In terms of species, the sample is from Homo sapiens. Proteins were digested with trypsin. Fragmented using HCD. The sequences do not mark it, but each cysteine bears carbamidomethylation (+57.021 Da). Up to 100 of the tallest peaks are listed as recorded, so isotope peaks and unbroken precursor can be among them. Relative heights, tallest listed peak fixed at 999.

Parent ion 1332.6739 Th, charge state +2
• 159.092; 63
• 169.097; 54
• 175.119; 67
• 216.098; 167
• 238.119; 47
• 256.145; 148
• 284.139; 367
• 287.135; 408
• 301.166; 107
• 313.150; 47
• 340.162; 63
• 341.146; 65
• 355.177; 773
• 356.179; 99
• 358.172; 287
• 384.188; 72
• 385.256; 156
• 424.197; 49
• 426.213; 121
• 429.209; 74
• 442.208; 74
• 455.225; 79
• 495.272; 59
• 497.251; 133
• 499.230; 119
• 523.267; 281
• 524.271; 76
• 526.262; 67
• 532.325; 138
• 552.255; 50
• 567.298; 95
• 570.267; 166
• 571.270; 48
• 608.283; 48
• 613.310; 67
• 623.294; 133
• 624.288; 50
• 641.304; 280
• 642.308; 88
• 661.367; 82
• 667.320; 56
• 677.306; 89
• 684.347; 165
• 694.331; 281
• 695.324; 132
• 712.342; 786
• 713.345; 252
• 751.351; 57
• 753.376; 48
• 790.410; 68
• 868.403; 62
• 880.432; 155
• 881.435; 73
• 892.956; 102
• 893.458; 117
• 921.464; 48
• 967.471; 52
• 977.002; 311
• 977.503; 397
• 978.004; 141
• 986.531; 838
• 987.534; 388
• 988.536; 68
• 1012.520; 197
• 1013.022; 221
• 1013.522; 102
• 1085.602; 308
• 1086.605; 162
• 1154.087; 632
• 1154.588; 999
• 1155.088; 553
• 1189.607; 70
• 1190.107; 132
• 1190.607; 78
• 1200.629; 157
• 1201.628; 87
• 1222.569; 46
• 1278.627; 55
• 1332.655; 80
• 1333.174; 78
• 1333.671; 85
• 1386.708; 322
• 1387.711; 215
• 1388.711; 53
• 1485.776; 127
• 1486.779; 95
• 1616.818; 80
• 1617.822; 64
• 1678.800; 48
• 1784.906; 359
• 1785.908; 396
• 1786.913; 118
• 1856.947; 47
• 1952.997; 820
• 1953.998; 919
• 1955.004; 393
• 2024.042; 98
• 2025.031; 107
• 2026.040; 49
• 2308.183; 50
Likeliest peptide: SQAAPWAPAPAMVWDVPVEEFPLR
P(correct): 0.99
Lower-ranked matches: none in contention
Chemical formula: C125H182N30O33S
Share of listed intensity explained: 88%
Backbone bonds with an ion: 18 of 23
Species: Homo sapiens
Residues whose order the peaks leave open: S1-Q2, P8-A9, P10-A11, P17-V18, P22-L23
Peak identities:
175.119 y(1)
385.256 y(3)
532.325 y(4)
661.367 y(5)
790.410 y(6)
986.531 y(8)
1085.602 y(9)
1200.629 y(10)
1386.708 y(11)
1485.776 y(12)
1616.818 y(13)
1784.906 y(15)
892.956 y(15)^2
1952.997 y(17)
977.002 y(17)^2
2024.042 y(18)
1012.520 y(18)^2
1154.087 y(20)^2
1189.607 y(21)^2
216.098 b(2)
287.135 b(3)
358.172 b(4)
455.225 b(5)
641.304 b(6)
712.342 b(7)
880.432 b(9)
1278.627 b(13)
1678.800 b(16)
340.162 b(4)-H2O
341.146 b(4)-NH3
623.294 b(6)-H2O
694.331 b(7)-H2O
613.310 a(6)
684.347 a(7)
169.097 internal AP
256.145 internal PW-CO
284.139 internal PW
355.177 internal APW
426.213 internal AAPW
523.267 internal PWAPA
567.298 internal PAPAMV
159.092 Imm-W
356.179 internal APW isotope
524.271 internal PWAPA isotope
642.308 b(6) isotope
713.345 b(7) isotope
881.435 b(9) isotope
893.458 y(15)^2 isotope
977.503 y(17)^2 isotope
978.004 y(17)^2 2nd isotope
987.534 y(8) isotope
988.536 y(8) 2nd isotope
1013.022 y(18)^2 isotope
1013.522 y(18)^2 2nd isotope
1086.605 y(9) isotope
1154.588 y(20)^2 isotope
1155.088 y(20)^2 2nd isotope
1190.107 y(21)^2 isotope
1190.607 y(21)^2 2nd isotope
1201.628 y(10) isotope
1387.711 y(11) isotope
1388.711 y(11) 2nd isotope
1486.779 y(12) isotope
1617.822 y(13) isotope
1785.908 y(15) isotope
1786.913 y(15) 2nd isotope
1953.998 y(17) isotope
1955.004 y(17) 2nd isotope
2025.031 y(18) isotope
2026.040 y(18) 2nd isotope